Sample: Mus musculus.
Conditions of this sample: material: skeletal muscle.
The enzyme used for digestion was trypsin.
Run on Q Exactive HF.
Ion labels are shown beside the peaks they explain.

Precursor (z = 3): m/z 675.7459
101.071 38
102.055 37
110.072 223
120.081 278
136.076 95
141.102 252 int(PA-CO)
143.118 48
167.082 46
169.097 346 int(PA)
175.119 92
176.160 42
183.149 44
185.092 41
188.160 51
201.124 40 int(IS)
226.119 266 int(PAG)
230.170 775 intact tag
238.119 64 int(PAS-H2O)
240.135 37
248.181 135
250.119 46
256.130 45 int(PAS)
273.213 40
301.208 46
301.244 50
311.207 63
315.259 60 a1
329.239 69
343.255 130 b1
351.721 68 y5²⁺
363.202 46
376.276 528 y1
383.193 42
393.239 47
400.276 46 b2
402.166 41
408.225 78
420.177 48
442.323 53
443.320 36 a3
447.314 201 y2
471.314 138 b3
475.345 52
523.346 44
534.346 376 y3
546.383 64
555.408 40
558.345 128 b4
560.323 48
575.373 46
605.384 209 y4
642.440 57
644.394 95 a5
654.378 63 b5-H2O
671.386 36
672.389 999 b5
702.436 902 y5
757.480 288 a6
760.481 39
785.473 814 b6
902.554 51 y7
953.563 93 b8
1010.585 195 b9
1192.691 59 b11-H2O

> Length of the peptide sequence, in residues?
Residues: 17.

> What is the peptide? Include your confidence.
1. (tmt)-LGASNLPAGISLPASAK(tmt)	99%